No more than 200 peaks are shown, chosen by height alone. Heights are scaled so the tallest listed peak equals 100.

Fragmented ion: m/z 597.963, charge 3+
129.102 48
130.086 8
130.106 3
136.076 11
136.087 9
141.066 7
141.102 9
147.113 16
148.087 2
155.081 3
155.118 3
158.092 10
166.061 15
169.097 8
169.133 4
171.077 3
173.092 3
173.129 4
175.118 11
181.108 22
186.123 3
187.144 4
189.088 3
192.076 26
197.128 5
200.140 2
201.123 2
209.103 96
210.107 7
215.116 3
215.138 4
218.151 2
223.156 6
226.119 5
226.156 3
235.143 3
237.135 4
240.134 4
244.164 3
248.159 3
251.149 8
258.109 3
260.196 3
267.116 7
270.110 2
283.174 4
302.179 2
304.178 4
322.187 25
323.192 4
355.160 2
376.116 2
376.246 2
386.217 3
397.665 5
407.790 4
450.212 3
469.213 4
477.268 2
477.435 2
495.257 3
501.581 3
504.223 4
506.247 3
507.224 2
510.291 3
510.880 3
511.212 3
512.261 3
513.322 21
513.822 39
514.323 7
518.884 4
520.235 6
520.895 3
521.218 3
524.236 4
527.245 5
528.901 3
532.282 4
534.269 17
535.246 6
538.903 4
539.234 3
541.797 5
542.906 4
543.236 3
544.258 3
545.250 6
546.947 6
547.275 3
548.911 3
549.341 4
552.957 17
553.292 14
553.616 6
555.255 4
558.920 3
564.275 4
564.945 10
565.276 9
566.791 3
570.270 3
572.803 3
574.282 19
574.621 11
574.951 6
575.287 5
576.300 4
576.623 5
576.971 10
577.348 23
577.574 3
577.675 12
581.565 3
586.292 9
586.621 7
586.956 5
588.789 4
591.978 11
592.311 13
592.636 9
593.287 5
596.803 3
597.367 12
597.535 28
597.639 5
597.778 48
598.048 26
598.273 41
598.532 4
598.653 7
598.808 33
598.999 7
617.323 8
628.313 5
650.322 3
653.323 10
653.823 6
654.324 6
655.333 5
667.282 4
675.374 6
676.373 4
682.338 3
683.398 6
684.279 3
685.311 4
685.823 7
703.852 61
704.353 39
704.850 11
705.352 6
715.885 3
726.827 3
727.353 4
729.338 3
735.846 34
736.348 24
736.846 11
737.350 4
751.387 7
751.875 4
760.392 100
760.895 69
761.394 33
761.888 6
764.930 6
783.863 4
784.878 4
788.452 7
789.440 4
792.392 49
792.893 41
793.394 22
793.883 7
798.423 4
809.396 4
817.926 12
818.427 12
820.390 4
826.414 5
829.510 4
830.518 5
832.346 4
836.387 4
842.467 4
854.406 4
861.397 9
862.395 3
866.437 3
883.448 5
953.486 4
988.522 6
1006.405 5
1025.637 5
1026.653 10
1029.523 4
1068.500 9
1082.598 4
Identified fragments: y1 at 175.118 | y9^2 at 564.275 | y12^2 at 735.846 | y13^2 at 792.392 | y14^3 at 574.282 | b2 at 209.103 | b3 at 322.187 | y1-NH3 at 158.092 | y12-CH4SO^2 at 703.852 | y13-CH4SO^2 at 760.392 | b3-H2O at 304.178 | a2 at 181.108 | imm Y at 136.076 | b2 M+1 at 210.107 | b3 M+1 at 323.192 | y14^3 M+1 at 574.621 | y14^3 M+2 at 574.951 | y14^3 M+3 at 575.287 | y12-CH4SO^2 M+1 at 704.353 | y12-CH4SO^2 M+2 at 704.850 | y12-CH4SO^2 M+3 at 705.352 | y12^2 M+1 at 736.348 | y12^2 M+2 at 736.846 | y12^2 M+3 at 737.350 | y13-CH4SO^2 M+1 at 760.895 | y13-CH4SO^2 M+2 at 761.394 | y13^2 M+1 at 792.893 | y13^2 M+2 at 793.394
Match: AHLTNQYM[Oxidation]QRVAGMR, 0.60; or AHLTNQYMQRVAGM[Oxidation]R, 0.30
Protein match: Polyadenylate-binding protein (Pabpc4, Q6PHQ9); Protein's organism: Mus musculus; Measured neutral mass: 1790.867 Da

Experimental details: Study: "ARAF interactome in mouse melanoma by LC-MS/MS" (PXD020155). Sample from Mus musculus. Digestion was done with trypsin. Spectra were acquired by HCD fragmentation; the instrument was Q Exactive HF-X.